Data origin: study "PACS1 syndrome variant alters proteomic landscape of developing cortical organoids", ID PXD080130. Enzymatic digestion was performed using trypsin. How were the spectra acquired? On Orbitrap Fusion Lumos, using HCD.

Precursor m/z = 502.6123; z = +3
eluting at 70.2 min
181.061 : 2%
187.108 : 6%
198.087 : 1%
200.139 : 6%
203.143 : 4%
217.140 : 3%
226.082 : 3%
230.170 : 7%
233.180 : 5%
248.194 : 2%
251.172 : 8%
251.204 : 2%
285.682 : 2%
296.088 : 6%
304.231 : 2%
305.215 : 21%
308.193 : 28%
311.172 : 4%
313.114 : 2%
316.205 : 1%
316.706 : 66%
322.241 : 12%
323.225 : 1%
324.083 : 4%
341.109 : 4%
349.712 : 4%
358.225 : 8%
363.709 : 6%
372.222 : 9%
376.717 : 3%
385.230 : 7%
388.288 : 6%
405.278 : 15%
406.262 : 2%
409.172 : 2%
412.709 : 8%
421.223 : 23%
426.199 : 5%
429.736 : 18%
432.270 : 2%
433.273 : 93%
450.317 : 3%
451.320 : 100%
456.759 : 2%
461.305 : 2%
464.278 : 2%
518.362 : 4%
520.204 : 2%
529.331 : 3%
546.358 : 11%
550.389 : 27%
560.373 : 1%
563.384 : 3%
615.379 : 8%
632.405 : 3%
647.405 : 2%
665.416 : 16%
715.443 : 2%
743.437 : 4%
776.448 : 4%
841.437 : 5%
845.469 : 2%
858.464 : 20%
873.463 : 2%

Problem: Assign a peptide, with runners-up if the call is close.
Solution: [+304.2071]-QIS[+79.9663]QDVK[+304.2071]
Conf.: firm, 99%

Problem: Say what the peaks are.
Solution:
ion	m/z
y1	451.320
y2	550.389
y3	665.416
b1	433.273
b2	546.358
y3-H2O	647.405
y4-NH3	776.448
b2-NH3	529.331
b3-H3PO4	615.379
b4-H3PO4	743.437
b5-H3PO4	858.464
a1	405.278
a2	518.362
tag ion	305.215

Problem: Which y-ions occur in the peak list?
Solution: y1, y2 and y3.